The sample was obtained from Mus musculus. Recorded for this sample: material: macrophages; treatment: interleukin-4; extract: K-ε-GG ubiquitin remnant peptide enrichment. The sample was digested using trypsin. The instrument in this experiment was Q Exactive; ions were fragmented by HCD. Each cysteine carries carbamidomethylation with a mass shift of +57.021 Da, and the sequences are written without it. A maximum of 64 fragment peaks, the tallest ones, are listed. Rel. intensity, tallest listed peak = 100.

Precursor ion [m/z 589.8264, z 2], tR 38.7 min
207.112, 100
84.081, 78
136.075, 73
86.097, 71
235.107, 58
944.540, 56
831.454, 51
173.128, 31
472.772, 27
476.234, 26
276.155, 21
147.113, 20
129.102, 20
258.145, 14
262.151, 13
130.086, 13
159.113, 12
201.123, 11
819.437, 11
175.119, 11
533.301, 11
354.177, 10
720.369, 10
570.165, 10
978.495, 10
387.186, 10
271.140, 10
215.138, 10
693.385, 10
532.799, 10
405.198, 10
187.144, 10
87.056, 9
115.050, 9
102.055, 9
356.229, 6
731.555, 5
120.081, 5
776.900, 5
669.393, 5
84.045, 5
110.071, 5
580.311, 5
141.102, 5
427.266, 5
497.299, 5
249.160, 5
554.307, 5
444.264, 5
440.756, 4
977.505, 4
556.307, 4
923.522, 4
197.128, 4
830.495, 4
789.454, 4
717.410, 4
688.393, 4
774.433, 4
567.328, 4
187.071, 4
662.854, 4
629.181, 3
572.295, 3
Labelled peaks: y1 +K = 147.113 | y2 +E = 276.155 | y3 +E = 405.198 | y4 +A = 476.234 | y6 +K[GG]L = 831.454 | y7 +L = 944.540 | y7^2+ = 472.772 | y8^2+ +Y = 554.307 | b2 +AY = 235.107 | y1-H2O = 129.102 | y1-NH3 = 130.086 | y2-H2O = 258.145 | y3-H2O = 387.186 | y5-NH3 = 572.295 | a2 = 207.112 | int LK[GG] = 356.229 | int K[GG]LA = 427.266 | int K[GG]LAE = 556.307 | imm. E-H2O = 84.045 | imm. K-NH3 = 84.081 | imm. L/I = 86.097 | imm. E = 102.055 | imm. Y = 136.075
Peptide candidates: {"AYLK[GG]LAEEK": "secure"}
Mods: a diglycine remnant of ubiquitin on K4
Monoisotopic mass: 1177.6343 Da
Mass error: +3.4 ppm
Cleavages seen: 7 of 8
Protein: Eukaryotic translation initiation factor 3 subunit A (Eif3a, P23116)
Protein's organism: Mus musculus
Neutral mass: 1177.638 Da
Order taken from the database: K4-L5